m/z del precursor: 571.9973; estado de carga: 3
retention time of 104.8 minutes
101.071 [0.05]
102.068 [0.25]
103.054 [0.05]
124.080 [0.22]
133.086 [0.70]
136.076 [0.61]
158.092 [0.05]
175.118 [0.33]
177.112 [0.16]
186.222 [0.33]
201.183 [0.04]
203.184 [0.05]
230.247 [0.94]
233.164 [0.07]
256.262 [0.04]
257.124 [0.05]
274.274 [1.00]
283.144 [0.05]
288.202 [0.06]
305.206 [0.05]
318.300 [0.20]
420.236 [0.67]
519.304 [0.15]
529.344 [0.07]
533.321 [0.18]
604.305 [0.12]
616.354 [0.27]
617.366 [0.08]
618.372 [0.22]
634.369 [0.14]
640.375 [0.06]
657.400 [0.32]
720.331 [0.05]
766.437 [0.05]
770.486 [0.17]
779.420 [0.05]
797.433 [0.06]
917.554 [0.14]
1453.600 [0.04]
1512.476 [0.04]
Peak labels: 175.118 = y1 | 288.202 = y2 | 529.344 = y4 | 657.400 = y5 | 770.486 = y6 | 917.554 = y7 | 420.236 = b1 | 533.321 = b2 | 634.369 = b3 | 797.433 = b4 | 158.092 = y1-NH3 | 640.375 = y5-NH3 | 616.354 = b3-H2O | 779.420 = b4-H2O | 101.071 = Q immonium | 136.076 = Y immonium
Possible peptides:
  (itraq8)-DITYFIQQLLR, very high
Calculated monoisotopic mass: 1712.9768 Da | Mass error: -3.9 ppm | Explained intensity: 39% | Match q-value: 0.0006 | Neutral mass: 1712.970 Da | Order taken from the database: Q8-L9

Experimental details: The analysed material came from Homo sapiens. Sample details: material: uterosacral ligament connective tissue. Enzyme: trypsin. The mass spectrometer used for acquisition was Q Exactive.